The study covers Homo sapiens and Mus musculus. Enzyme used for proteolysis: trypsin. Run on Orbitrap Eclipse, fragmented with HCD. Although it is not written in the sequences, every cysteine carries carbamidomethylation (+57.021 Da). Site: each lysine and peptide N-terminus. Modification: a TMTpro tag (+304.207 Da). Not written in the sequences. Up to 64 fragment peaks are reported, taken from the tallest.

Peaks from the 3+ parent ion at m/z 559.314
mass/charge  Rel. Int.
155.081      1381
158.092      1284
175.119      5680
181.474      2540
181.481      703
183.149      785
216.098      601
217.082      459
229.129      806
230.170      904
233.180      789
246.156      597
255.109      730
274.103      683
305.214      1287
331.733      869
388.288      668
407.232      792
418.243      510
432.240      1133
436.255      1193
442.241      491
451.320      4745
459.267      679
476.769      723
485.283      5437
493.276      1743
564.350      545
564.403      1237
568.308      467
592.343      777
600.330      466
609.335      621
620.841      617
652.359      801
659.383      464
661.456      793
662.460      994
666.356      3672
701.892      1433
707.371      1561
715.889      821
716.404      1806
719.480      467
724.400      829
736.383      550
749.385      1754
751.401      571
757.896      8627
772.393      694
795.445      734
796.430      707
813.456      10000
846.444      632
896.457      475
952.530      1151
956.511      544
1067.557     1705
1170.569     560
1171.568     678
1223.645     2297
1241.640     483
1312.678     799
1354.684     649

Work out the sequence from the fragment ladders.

Neutral mass 1674.920 Da (precursor m/z 559.314, 3+).

The y series is read from the C-terminus and starts from water plus a proton (19.018):
y1 175.119: +156.101 = R
y2 246.156: +71.037 = A
y4 459.267: +213.111 = a gap that fits G + R, or N + V (order open)
y6 659.383: +200.116 = a gap that fits L/I + S, or T + V (order open)
y7 716.404: +57.021 = G
y8 813.456: +97.052 = P
Difference between MH+ and the last y ion: 862.47 = residues left unassigned

For the b series, read from the N-terminus and start from a proton (1.007):
b1 436.255: +435.248 = M with the terminal +304.21
b2 493.276: +57.021 = G
b3 592.343: +99.067 = V
b4 707.371: +115.028 = D

b 707.371 plus y 813.456 differs from the neutral mass plus two protons by 156.11 = R

That gives MGVDRPG[200.116][213.111]AR; these steps do not settle the rest.

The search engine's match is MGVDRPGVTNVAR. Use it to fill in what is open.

Gap 200.116 -> VT (200.116)
Gap 213.111 -> NV (213.111)
Peptide mass: 1674.916 Da (calculated).

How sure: 0.99
Fragment matches: [(155.081, "int. PG"), (158.092, "y1-NH3"), (175.119, "y1"), (216.098, "int. TN"), (229.129, "y2-NH3"), (246.156, "y2"), (305.214, "tag ion"), (407.232, "y8^2"), (432.240, "b5^2"), (436.255, "b1"), (442.241, "y4-NH3"), (459.267, "y4"), (476.769, "y9-NH3^2"), (485.283, "y9^2"), (493.276, "b2"), (564.350, "a3"), (568.308, "int. PGVTNV"), (592.343, "b3"), (600.330, "b9-H2O^2"), (609.335, "b9^2"), (620.841, "y12^2"), (659.383, "y6"), (666.356, "b10^2"), (707.371, "b4"), (715.889, "b11^2"), (716.404, "y7"), (795.445, "y8-H2O"), (796.430, "y8-NH3"), (813.456, "y8"), (846.444, "b5-NH3"), (952.530, "y9-NH3"), (1067.557, "y10-NH3"), (1223.645, "y12-NH3")]